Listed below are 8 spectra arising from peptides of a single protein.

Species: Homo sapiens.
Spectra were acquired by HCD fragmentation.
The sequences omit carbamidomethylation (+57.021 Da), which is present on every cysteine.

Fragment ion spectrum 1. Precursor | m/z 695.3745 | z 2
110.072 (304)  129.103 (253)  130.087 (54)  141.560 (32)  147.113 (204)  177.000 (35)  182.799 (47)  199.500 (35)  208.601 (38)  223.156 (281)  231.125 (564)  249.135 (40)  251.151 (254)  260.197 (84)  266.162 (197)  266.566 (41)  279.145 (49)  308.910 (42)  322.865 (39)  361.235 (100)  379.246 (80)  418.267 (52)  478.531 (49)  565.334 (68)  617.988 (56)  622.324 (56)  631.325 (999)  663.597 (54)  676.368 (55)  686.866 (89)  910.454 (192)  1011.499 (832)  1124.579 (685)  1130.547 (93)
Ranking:
- KHITSEEFSALK: 0.99
Fragment annotation: 631.325 y(11)++, 1011.499 y(9)+, 1124.579 y(10)+, 110.072 H immonium, 223.156 HI-CO internal, 251.151 HI internal, 129.103 y(1)-H2O+, 147.113 y(1)+, 266.162 b(2)+, 910.454 y(8)+, 361.235 b(3)-H2O+, 1130.547 b(10)+, 686.866 precursor-NH3++, 260.197 y(2)+, 379.246 b(3)+, 565.334 y(5)+, 622.324 b(11)++, 676.368 y(6)-H2O+, 130.087 y(1)-NH3+, 418.267 y(4)+, 249.135 b(2)-NH3+

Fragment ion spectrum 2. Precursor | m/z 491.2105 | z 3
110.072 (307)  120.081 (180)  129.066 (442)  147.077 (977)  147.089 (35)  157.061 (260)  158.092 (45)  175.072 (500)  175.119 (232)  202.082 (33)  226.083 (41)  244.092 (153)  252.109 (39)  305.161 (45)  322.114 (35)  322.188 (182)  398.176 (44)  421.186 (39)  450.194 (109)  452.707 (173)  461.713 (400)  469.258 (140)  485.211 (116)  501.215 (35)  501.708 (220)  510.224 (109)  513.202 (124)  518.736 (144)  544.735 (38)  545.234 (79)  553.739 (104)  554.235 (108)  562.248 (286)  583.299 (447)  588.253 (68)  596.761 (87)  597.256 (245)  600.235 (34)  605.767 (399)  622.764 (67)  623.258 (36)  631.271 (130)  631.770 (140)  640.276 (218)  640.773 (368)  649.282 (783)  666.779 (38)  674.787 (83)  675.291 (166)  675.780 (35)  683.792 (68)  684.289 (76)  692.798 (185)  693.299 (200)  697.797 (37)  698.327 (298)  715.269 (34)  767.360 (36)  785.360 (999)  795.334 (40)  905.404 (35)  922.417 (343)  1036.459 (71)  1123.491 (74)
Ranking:
- SSSSSNHSDNFFR: 0.99
Fragment annotation: 785.360 y(6)+, 147.077 a(2)+, 649.282 y(11)++, 175.072 b(2)+, 583.299 y(4)+, 461.713 y(7)++, 605.767 y(10)++, 640.773 y(11)-NH3++, 922.417 y(7)+, 110.072 H immonium, 698.327 y(5)+, 562.248 y(9)++, 157.061 b(2)-H2O+, 597.256 y(10)-NH3++, 175.119 y(1)+, 640.276 y(11)-H2O++, 693.299 y(12)++ M+1, 692.798 y(12)++, 322.188 y(2)+, 120.081 F immonium, 452.707 y(7)-H2O++, 244.092 b(3)-H2O+, 518.736 y(8)++, 469.258 y(3)+, 485.211 precursor-H2O+++, 510.224 y(8)-NH3++, 553.739 y(9)-NH3++, 596.761 y(10)-H2O++, 684.289 y(12)-NH3++, 1123.491 y(9)+, 1036.459 y(8)+, 683.792 y(12)-H2O++, 158.092 y(1)-NH3+, 305.161 y(2)-NH3+, 252.109 NH internal, 202.082 SN internal

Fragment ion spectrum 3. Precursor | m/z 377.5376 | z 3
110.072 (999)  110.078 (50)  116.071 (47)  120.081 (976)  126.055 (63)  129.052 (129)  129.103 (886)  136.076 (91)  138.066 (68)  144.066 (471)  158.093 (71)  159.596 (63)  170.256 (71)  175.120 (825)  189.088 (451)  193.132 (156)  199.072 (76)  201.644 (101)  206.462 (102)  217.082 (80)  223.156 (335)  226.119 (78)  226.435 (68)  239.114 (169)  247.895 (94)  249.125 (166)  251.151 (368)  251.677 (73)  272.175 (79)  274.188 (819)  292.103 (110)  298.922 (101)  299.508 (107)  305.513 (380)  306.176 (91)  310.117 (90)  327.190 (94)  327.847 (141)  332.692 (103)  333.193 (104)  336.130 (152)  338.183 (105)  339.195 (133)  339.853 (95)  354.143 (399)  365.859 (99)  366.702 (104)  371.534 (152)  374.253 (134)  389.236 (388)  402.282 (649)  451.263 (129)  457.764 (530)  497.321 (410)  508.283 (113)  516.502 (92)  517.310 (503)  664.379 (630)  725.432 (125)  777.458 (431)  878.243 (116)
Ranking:
- DTHLFDKVR: 0.99
Fragment annotation: 110.072 H immonium, 120.081 F immonium, 175.120 y(1)+, 274.188 y(2)+, 402.282 y(3)+, 664.379 y(5)+, 457.764 y(7)++, 517.310 y(4)+, 189.088 a(2)+, 777.458 y(6)+, 354.143 b(3)+, 389.236 y(6)++, 305.513 y(7)+++, 251.151 HL internal, 223.156 HL-CO internal, 239.114 TH internal, 193.132 y(3)-NH3++, 371.534 precursor-H2O+++, 336.130 b(3)-H2O+, 339.195 y(8)+++, 508.283 y(8)++, 332.692 y(5)++, 201.644 y(3)++, 217.082 b(2)+, 199.072 b(2)-H2O+, 158.093 y(1)-NH3+

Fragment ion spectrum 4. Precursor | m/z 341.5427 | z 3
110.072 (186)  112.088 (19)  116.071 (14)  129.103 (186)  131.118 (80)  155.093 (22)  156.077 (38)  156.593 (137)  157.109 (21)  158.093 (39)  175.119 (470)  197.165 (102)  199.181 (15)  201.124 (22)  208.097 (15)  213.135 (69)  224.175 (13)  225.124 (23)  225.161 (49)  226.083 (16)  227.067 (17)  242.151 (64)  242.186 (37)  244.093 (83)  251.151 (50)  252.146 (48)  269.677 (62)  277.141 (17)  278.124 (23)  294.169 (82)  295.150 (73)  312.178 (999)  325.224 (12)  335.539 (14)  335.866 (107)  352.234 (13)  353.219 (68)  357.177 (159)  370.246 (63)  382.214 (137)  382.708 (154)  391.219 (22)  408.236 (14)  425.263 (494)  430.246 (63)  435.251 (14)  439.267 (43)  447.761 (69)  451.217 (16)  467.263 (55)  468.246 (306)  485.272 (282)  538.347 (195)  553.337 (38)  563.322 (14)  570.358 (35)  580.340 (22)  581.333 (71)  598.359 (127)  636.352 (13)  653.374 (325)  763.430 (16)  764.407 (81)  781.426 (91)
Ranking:
- KLQDLIHR: 0.99
Fragment annotation: 312.178 y(2)+, 425.263 y(3)+, 175.119 y(1)+, 653.374 y(5)+, 468.246 b(4)-NH3+, 485.272 b(4)+, 538.347 y(4)+, 110.072 H immonium, 357.177 LQD internal, 382.708 y(6)-NH3++, 156.593 y(2)++, 382.214 y(6)-H2O++, 598.359 b(5)+, 335.866 precursor-NH3+++, 781.426 y(6)+, 244.093 QD internal, 294.169 y(2)-H2O+, 764.407 y(6)-NH3+, 295.150 y(2)-NH3+, 581.333 b(5)-NH3+, 447.761 y(7)++, 213.135 y(3)++, 353.219 b(3)-NH3+, 242.151 LQ internal, 370.246 b(3)+, 269.677 y(4)++, 467.263 b(4)-H2O+, 251.151 IH internal, 225.161 b(2)-NH3+, 158.093 y(1)-NH3+, 242.186 b(2)+, 570.358 a(5)+, 391.219 y(6)++, 157.109 y(1)-H2O+, 112.088 R-NH3 immonium, 408.236 y(3)-NH3+, 335.539 precursor-H2O+++, 224.175 b(2)-H2O+, 636.352 y(5)-NH3+, 352.234 b(3)-H2O+

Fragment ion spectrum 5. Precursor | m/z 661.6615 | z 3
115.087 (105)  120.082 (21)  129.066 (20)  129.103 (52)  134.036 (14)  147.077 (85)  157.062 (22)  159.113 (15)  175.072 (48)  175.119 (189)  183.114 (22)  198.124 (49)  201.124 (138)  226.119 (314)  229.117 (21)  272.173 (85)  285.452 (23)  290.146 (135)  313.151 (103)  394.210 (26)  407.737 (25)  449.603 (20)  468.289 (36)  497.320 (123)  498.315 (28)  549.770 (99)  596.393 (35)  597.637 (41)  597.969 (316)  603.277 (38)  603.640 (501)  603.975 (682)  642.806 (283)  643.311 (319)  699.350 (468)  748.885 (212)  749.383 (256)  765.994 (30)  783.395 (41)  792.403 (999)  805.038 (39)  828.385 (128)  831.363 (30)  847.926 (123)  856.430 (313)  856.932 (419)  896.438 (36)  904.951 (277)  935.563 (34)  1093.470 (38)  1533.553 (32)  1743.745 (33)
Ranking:
- SSPQSVLWNRPQPSEDR: 0.99
Fragment annotation: 792.403 y(13)++, 603.975 y(15)+++ M+1, 603.640 y(15)+++, 699.350 y(11)++, 856.932 y(14)++ M+1, 643.311 y(10)++ M+1, 226.119 PQ internal, 856.430 y(14)++, 642.806 y(10)++, 904.951 y(15)++, 749.383 y(12)++ M+1, 748.885 y(12)++, 175.119 y(1)+, 290.146 y(2)+, 828.385 y(7)+, 847.926 y(14)-NH3++, 313.151 SPQ internal, 549.770 y(9)++, 147.077 a(2)+, 198.124 PQ-CO internal, 175.072 b(2)+, 783.395 y(13)-H2O++, 603.277 y(5)+, 896.438 y(15)-NH3++, 157.062 b(2)-H2O+

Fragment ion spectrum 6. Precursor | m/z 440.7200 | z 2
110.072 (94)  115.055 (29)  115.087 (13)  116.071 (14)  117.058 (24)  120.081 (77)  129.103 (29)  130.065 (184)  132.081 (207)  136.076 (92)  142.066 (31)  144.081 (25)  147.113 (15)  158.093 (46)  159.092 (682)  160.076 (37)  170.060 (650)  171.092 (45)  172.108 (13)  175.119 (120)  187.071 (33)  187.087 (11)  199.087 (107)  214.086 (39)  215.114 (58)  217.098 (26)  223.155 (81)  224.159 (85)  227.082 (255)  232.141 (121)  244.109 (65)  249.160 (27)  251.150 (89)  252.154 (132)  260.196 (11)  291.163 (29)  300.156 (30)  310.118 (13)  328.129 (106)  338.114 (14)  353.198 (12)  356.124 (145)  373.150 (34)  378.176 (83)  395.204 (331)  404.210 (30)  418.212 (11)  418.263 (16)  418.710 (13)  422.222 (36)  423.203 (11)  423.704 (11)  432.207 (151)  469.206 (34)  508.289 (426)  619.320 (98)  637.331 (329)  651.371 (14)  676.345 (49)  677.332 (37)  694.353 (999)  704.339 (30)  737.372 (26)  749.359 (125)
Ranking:
- WGELYGR: 0.99
Fragment annotation: 694.353 y(6)+, 159.092 W immonium, 508.289 y(4)+, 395.204 y(3)+, 637.331 y(5)+, 432.207 precursor-NH3++, 232.141 y(2)+, 175.119 y(1)+, 619.320 y(5)-H2O+, 136.076 Y immonium, 378.176 y(3)-NH3+, 244.109 b(2)+, 215.114 y(2)-NH3+, 676.345 y(6)-H2O+, 158.093 y(1)-NH3+, 677.332 y(6)-NH3+, 373.150 b(3)+, 187.071 GE internal, 300.156 GEL internal

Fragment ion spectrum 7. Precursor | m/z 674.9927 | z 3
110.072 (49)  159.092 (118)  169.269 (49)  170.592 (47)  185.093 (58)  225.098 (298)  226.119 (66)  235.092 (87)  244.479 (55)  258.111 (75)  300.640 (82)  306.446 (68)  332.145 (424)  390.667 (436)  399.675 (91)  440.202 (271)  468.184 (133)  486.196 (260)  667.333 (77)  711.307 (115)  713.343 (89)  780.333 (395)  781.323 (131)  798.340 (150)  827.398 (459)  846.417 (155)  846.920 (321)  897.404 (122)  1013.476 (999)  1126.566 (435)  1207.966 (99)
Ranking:
- SHSSSPQSVLWNRPQPSE: 0.99
Fragment annotation: 1013.476 y(8)+, 827.398 y(7)+, 390.667 b(8)-H2O++, 1126.566 y(9)+, 332.145 y(3)+, 780.333 b(8)-H2O+, 225.098 b(2)+, 440.202 b(9)-H2O++, 486.196 b(5)+, 846.417 b(15)++, 798.340 b(8)+, 468.184 b(5)-H2O+, 897.404 b(9)+, 159.092 W immonium, 711.307 b(7)+, 399.675 b(8)++, 235.092 y(2)+, 226.119 PQ internal, 185.093 SP internal, 110.072 H immonium

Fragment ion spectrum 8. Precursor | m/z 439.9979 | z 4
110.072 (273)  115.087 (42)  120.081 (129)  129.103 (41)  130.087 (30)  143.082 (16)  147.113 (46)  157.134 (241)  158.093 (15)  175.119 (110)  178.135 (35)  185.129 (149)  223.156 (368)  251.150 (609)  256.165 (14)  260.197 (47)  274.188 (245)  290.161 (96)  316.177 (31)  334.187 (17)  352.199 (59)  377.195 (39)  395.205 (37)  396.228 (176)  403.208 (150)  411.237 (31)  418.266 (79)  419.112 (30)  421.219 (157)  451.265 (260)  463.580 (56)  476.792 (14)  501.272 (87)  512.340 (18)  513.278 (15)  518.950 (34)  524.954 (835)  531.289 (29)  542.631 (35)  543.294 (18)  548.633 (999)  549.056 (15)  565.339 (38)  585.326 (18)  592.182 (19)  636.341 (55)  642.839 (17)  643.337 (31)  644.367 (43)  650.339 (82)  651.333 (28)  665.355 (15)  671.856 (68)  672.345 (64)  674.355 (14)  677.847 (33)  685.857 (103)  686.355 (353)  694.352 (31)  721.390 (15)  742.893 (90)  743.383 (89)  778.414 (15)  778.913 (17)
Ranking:
- LAALSDRETRLQEVR: 0.99
Fragment annotation: 548.633 y(14)+++, 524.954 y(13)+++, 686.355 y(11)-NH3++, 451.265 y(7)++, 274.188 y(2)+, 157.134 a(2)+, 396.228 y(9)+++, 185.129 b(2)+, 175.119 y(1)+, 685.857 y(11)-H2O++, 742.893 y(12)-NH3++, 501.272 y(12)+++, 463.580 y(11)+++, 644.367 y(5)+, 115.087 AA-CO internal, 531.289 y(4)+, 585.326 y(9)-NH3++, 778.913 y(13)-NH3++ M+1, 642.839 y(10)-NH3++, 143.082 AA internal, 158.093 y(1)-NH3+, 778.414 y(13)-NH3++, 513.278 y(4)-H2O+, 256.165 b(3)+

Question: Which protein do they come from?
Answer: Phosphatidylinositol-3,5-bisphosphate 3-phosphatase MTMR14 (MTMR14, Q8NCE2).

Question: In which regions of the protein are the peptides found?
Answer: KLQDLIHR (112-119), WGELYGR (150-156), DTHLFDKVR (188-196), KHITSEEFSALK (398-409), SHSSSPQSVLWNRPQPSE (481-498), SSPQSVLWNRPQPSEDR (484-500), SSSSSNHSDNFFR (514-526), LAALSDRETRLQEVR (591-605).

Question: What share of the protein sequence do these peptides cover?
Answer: 84 out of 650 residues (13%).